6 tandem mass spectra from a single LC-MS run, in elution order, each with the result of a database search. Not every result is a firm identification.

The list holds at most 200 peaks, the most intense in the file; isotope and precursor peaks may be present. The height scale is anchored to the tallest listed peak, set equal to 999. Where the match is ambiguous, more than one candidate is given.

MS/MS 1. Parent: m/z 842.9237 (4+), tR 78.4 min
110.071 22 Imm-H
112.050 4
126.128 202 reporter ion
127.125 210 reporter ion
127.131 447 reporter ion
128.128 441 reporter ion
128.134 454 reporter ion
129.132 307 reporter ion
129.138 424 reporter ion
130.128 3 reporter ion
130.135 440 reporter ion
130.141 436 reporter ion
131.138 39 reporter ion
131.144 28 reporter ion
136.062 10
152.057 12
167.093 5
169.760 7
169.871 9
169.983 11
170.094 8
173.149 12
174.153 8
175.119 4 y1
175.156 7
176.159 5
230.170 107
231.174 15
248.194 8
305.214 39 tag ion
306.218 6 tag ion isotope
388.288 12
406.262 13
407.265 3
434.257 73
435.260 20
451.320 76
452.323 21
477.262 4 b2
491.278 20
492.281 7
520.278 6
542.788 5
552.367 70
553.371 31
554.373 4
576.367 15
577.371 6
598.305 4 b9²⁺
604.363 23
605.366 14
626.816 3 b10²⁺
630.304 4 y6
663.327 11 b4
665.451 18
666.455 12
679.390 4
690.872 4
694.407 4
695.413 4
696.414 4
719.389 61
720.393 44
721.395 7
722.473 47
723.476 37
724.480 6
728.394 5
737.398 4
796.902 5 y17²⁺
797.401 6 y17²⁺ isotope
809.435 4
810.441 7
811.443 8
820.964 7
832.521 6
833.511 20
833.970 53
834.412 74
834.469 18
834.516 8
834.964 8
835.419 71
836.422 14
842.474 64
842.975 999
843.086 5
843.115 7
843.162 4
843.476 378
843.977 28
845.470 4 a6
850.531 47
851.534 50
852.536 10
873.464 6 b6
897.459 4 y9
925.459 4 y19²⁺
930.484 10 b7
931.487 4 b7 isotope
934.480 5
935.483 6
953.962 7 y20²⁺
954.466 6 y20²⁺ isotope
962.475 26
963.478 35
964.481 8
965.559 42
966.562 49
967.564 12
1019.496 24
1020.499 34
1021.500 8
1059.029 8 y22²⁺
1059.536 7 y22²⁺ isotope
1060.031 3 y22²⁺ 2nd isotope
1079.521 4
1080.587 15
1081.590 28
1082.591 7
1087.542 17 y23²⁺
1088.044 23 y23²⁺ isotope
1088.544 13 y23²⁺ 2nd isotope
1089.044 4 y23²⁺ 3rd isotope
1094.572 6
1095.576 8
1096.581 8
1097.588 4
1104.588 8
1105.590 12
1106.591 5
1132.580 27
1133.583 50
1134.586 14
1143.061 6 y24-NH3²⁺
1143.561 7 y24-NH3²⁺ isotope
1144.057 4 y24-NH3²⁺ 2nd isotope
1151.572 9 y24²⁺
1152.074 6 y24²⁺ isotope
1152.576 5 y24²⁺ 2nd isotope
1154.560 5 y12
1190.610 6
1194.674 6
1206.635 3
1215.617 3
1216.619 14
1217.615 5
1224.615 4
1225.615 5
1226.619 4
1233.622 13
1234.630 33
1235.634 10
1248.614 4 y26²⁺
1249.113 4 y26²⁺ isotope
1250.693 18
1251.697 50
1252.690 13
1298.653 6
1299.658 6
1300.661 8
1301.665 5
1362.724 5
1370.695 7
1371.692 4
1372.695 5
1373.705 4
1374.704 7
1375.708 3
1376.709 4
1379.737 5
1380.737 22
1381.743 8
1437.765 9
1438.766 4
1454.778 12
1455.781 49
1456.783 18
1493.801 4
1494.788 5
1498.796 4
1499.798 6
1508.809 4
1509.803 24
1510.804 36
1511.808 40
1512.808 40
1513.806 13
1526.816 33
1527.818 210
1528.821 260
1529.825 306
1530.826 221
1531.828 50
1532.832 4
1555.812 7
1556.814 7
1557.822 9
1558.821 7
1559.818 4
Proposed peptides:
  (+304.21)-GDEGPIGHQGPIGQEGAPGRP(+15.99)GSPGLP(+15.99)GMPGR (prob. 5%)
  (+304.21)-GDEGPIGHQGPIGQEGAPGRPGSP(+15.99)GLP(+15.99)GMPGR (prob. 5%)
  (+304.21)-GDEGPIGHQGPIGQEGAPGRP(+15.99)GSPGLPGMP(+15.99)GR (prob. 5%)
  (+304.21)-GDEGPIGHQGPIGQEGAPGRPGSP(+15.99)GLPGMP(+15.99)GR (prob. 5%)
Same sequence; the site is what is uncertain.

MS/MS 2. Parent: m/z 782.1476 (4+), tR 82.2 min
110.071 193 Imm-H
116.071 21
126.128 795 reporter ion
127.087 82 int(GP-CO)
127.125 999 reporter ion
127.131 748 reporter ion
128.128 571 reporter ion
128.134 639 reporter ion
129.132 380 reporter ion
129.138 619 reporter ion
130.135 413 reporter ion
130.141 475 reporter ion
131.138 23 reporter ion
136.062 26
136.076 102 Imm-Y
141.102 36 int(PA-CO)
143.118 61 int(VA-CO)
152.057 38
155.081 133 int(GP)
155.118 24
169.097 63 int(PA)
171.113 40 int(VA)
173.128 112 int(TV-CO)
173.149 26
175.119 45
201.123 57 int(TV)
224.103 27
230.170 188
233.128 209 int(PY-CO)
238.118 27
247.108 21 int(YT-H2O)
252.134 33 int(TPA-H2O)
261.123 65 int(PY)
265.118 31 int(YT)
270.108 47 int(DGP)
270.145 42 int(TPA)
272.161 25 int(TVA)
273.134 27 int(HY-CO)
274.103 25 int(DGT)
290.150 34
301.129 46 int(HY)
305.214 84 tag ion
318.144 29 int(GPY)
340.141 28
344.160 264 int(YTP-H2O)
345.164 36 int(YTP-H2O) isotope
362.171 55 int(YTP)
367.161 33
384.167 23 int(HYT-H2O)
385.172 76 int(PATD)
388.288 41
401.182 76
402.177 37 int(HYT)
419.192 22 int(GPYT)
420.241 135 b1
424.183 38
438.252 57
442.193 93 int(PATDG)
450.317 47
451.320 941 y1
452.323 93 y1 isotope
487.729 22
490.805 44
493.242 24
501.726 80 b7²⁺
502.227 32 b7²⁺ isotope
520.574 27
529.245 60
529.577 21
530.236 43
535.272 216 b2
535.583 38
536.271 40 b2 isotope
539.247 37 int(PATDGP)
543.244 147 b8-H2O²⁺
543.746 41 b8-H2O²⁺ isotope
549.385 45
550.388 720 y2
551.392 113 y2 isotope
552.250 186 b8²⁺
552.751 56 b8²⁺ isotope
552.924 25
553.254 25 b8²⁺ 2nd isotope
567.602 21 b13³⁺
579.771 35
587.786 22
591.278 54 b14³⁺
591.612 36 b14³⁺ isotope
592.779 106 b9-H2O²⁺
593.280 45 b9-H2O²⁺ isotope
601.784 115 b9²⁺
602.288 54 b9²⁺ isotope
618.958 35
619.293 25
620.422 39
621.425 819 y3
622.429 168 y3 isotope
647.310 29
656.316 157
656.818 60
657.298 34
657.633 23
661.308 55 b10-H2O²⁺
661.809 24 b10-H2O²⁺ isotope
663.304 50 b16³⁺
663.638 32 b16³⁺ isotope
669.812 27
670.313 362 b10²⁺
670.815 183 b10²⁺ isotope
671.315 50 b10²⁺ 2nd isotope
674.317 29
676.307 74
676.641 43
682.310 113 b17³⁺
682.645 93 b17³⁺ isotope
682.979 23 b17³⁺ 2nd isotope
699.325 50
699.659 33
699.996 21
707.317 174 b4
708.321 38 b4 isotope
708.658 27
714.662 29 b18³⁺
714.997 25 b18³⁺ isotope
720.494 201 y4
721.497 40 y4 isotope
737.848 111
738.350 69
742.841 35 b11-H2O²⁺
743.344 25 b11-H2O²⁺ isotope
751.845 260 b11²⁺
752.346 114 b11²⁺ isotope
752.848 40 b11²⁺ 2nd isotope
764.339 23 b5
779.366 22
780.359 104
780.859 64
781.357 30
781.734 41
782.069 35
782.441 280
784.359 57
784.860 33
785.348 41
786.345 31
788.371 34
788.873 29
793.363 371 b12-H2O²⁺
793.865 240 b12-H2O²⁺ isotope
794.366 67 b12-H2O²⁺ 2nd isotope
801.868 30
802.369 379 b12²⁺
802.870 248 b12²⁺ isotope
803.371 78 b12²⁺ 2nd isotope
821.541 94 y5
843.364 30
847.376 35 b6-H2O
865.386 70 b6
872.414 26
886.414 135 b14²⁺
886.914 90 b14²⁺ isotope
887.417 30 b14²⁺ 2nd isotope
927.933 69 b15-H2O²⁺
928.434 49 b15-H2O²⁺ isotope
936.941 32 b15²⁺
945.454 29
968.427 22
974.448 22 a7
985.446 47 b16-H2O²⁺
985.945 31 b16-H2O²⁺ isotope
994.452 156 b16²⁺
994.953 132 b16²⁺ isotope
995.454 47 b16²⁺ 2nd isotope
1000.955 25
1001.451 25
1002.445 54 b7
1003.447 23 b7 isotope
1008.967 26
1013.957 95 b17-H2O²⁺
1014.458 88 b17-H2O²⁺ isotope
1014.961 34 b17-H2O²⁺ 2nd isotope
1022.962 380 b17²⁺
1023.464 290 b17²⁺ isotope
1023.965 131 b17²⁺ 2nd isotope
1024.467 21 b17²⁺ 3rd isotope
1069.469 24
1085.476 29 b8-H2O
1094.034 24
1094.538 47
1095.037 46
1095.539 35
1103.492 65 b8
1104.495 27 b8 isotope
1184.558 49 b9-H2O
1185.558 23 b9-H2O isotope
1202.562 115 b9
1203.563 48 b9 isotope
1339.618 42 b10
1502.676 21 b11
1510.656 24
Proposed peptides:
  (+304.21)-DN(+0.98)GDGTHTVHYTPATDGPYTVAVK(+304.21) (prob. 99%)
Elemental formula: C125[13C]14H211N31[15N]4O46
Calculated monoisotopic mass: 3124.5599 Da
Bonds covered: 22 of 23
Residues the ladder does not order: G3-D4

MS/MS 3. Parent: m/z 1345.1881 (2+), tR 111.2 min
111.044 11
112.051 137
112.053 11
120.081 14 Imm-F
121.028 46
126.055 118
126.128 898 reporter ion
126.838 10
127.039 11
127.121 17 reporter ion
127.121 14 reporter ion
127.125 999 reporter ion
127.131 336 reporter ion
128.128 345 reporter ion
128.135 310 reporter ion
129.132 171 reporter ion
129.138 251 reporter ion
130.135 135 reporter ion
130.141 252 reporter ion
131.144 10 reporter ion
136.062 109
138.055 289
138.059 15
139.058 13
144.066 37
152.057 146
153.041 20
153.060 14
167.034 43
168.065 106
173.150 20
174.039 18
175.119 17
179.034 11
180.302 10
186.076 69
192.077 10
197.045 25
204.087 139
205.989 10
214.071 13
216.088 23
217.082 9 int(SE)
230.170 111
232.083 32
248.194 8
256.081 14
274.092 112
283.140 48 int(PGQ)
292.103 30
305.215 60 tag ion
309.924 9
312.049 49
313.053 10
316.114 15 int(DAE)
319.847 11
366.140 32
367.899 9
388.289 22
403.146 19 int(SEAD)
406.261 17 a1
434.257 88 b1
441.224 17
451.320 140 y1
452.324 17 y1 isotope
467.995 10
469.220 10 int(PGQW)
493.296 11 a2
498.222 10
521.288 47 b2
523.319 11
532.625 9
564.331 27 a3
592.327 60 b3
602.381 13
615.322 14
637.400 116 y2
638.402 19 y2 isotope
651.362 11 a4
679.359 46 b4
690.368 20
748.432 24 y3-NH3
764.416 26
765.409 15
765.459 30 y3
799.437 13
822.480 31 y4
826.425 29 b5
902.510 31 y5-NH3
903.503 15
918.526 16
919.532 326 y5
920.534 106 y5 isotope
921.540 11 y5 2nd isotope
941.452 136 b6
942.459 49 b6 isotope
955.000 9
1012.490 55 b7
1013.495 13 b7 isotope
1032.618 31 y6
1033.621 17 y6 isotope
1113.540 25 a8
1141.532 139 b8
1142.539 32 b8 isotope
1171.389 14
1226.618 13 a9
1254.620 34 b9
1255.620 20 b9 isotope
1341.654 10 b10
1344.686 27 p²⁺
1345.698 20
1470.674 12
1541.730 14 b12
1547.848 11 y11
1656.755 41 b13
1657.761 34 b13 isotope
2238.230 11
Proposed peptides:
  (+304.21)-ESASFDAEISEADIPGQWK(+304.21) via the M+1 peak (prob. 99%)
Elemental formula: C107[13C]14H184N24[15N]4O40
Calculated monoisotopic mass: 2687.3576 Da
Bonds covered: 17 of 18
Residues the ladder does not order: E11-A12

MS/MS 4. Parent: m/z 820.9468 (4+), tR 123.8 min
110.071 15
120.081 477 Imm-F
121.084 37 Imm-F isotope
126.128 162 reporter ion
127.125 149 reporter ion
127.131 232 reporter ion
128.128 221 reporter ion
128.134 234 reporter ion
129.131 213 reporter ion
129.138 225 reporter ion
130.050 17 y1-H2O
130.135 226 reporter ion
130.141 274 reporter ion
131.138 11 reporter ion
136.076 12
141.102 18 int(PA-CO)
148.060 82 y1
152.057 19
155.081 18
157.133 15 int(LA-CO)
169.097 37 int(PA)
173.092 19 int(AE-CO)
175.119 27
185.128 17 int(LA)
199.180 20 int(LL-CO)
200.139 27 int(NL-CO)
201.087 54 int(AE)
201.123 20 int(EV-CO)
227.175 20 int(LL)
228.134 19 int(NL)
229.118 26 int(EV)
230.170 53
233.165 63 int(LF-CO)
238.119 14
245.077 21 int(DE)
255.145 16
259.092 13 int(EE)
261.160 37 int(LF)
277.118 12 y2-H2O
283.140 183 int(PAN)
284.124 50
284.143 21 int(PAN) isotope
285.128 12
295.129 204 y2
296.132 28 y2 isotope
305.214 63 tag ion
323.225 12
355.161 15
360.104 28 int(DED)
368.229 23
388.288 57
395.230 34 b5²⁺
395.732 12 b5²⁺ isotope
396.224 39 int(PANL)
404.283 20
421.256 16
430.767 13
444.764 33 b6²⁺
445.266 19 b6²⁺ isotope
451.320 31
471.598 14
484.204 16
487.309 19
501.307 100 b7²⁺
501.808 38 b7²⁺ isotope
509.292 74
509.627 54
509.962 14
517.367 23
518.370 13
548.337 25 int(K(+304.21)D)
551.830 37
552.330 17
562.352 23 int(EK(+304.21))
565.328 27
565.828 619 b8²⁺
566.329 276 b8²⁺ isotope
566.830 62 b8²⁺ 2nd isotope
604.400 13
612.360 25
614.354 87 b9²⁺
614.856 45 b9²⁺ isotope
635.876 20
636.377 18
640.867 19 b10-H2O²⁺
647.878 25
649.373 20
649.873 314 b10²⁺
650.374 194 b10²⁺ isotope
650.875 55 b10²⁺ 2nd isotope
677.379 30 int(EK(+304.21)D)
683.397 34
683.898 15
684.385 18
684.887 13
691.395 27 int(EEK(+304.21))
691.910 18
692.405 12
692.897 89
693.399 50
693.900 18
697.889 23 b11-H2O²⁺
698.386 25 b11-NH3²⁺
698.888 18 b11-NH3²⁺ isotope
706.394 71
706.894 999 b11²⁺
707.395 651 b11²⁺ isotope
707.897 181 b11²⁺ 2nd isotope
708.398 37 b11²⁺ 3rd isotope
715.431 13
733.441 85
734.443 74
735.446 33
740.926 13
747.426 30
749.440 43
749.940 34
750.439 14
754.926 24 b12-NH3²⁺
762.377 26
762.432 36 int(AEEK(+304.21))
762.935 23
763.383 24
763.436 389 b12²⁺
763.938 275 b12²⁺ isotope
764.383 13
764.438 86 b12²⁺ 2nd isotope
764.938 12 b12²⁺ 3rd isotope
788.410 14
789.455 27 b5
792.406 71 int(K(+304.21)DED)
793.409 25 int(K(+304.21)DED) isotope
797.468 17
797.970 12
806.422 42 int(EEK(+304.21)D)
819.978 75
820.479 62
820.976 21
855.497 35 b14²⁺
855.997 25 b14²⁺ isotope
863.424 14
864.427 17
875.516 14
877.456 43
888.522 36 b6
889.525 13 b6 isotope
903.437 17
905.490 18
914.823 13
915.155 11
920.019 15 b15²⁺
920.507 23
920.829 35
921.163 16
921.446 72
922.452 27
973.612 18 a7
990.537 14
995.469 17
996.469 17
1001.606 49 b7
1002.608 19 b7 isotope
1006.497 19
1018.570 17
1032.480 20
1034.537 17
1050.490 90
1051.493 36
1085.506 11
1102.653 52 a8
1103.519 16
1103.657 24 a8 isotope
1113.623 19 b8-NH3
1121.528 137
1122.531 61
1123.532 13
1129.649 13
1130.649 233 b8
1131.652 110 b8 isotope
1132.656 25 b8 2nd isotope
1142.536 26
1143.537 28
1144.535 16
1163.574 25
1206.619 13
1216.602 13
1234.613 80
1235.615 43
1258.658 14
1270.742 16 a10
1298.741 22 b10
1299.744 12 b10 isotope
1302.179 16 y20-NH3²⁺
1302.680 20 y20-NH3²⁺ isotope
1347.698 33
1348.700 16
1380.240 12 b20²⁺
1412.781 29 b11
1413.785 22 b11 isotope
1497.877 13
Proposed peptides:
  (+304.21)-RAAGEVLEPANLLAEEK(+304.21)DEDLLFE via the M+1 peak (prob. 99%)
Elemental formula: C133[13C]14H237N31[15N]4O48
Calculated monoisotopic mass: 3278.7531 Da
Bonds covered: 13 of 23
Residues the ladder does not order: R1-E5, L13-A14, E16-D20

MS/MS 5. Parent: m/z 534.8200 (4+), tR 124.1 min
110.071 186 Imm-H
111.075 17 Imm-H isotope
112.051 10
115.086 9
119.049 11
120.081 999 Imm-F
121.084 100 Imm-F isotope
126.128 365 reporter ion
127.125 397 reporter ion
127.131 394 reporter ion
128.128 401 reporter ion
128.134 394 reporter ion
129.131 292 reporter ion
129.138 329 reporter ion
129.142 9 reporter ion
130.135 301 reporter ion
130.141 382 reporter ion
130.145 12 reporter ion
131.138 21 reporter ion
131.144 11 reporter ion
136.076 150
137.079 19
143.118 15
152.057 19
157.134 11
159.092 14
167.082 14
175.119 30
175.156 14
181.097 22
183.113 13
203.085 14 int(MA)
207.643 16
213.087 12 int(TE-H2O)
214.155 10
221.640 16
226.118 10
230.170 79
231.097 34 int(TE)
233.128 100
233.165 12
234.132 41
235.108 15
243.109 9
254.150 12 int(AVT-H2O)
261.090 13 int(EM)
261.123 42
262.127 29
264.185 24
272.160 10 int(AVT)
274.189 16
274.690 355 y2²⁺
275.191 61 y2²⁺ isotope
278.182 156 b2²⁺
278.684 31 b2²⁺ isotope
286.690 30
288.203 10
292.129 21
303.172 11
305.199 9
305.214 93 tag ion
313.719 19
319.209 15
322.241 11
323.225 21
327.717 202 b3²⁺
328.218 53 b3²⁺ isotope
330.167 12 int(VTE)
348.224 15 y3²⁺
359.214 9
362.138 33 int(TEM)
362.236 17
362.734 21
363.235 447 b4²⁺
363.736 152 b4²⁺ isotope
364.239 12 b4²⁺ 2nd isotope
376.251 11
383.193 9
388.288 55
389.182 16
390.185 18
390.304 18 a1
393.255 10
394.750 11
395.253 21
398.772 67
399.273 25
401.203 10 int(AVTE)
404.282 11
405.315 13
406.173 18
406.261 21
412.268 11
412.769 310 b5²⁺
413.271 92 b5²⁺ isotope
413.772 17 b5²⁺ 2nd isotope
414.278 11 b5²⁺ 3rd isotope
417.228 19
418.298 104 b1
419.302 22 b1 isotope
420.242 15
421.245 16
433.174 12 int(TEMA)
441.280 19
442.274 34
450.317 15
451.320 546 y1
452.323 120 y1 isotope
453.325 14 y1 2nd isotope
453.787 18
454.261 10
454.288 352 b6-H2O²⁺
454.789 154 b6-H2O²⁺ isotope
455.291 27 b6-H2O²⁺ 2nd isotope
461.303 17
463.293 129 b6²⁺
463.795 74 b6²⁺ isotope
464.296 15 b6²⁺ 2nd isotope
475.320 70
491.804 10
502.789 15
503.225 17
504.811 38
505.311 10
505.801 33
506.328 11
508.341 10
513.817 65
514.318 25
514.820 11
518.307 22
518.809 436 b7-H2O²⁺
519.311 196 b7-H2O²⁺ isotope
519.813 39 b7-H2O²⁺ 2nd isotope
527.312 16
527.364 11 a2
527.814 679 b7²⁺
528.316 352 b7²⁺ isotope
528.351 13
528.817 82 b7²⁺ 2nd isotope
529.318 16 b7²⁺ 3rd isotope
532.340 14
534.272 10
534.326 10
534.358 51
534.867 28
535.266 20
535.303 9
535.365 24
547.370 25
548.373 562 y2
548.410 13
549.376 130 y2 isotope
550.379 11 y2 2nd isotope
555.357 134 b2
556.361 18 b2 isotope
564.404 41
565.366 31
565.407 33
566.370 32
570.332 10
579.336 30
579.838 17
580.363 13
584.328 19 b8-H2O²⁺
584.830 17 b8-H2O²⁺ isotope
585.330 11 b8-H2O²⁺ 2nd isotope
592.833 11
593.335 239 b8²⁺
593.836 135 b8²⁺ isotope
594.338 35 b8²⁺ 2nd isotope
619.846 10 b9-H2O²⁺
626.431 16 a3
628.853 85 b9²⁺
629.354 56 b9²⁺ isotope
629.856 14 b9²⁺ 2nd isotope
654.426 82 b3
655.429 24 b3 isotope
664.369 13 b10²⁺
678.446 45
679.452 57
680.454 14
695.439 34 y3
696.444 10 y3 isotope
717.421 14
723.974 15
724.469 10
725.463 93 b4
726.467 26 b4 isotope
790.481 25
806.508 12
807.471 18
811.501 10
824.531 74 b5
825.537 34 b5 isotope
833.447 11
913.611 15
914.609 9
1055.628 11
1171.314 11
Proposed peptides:
  (+304.21)-IHVAVTEMAALFPK(+304.21) via the M+1 peak (prob. 99%)
Elemental formula: C87[13C]14H165N19[15N]4O24S
Calculated monoisotopic mass: 2134.2470 Da
Bonds covered: 13 of 13
Residues the ladder does not order: none

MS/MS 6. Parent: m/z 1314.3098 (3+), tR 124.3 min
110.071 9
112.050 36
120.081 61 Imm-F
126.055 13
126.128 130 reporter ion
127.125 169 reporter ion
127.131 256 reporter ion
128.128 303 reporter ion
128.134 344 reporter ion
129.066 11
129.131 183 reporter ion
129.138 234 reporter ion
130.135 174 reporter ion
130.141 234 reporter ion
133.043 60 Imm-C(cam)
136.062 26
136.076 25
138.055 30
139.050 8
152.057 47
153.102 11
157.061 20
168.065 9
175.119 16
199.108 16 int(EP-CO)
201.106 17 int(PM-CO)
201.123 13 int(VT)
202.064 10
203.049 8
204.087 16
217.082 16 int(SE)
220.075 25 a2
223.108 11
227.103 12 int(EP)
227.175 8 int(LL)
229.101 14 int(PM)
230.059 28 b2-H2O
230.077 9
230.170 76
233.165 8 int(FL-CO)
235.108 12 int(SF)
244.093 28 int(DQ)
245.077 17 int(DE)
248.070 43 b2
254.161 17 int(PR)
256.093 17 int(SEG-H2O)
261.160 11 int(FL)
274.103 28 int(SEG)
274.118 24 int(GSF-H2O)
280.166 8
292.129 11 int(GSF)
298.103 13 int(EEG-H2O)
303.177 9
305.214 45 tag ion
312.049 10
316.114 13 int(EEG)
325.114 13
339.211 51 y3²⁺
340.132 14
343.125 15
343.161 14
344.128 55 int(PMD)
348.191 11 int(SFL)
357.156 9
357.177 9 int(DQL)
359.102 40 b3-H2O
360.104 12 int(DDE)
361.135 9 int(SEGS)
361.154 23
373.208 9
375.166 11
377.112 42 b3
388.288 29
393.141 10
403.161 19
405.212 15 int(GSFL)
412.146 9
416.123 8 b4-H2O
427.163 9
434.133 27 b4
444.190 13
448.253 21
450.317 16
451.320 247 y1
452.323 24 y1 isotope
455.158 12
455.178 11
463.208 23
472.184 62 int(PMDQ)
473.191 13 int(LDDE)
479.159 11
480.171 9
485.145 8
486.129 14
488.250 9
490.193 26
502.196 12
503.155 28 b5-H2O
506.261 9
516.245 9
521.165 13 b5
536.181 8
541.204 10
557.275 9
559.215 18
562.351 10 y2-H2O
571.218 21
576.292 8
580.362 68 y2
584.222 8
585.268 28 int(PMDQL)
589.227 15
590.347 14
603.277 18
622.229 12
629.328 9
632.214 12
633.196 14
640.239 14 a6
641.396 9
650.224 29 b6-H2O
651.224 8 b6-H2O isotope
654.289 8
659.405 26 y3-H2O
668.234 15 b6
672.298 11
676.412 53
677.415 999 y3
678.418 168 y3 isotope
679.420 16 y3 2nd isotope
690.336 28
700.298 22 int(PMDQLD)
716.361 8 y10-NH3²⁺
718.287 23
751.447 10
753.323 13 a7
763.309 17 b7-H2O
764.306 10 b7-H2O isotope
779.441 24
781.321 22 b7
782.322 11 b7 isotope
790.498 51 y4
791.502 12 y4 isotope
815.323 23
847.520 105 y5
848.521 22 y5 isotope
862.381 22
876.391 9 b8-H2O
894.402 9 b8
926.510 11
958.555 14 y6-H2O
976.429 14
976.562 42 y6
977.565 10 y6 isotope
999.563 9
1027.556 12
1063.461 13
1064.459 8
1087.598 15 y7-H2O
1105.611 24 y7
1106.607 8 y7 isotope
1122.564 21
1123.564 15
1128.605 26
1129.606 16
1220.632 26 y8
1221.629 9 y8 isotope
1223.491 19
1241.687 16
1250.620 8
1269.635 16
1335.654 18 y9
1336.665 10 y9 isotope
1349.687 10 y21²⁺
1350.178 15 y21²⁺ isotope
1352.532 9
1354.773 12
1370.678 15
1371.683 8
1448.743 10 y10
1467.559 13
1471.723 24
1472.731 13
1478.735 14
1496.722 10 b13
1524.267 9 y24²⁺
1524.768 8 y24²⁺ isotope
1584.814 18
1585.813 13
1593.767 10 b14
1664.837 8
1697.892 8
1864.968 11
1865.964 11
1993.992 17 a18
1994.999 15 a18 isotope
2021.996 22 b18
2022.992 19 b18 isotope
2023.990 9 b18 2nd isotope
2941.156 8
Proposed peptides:
  C(+57.02)SEGSFLLTTFPRPVTVEPMDQLDDEEGLPEK(+304.21) (prob. 99%)
Elemental formula: C166[13C]7H271N39[15N]2O59S2
Calculated monoisotopic mass: 3939.9083 Da
Bonds covered: 21 of 31
Residues the ladder does not order: C1-S2, T9-F11, P12-R13, V15-E18, P19-Q22

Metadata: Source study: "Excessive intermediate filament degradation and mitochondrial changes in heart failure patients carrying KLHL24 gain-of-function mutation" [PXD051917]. The biological source of the sample is Homo sapiens. The study asks how a gain-of-function mutation in the ubiquitin ligase adaptor KLHL24 causes heart failure. It compares patient-derived induced pluripotent stem cell cardiomyocytes carrying the mutation with gene-repaired isogenic controls by TMT proteomics, and patient left ventricle tissue with control tissue by label-free proteomics. Protease for the digest: trypsin. For these measurements the instrument was Orbitrap Exploris 480 and fragmentation was done by HCD.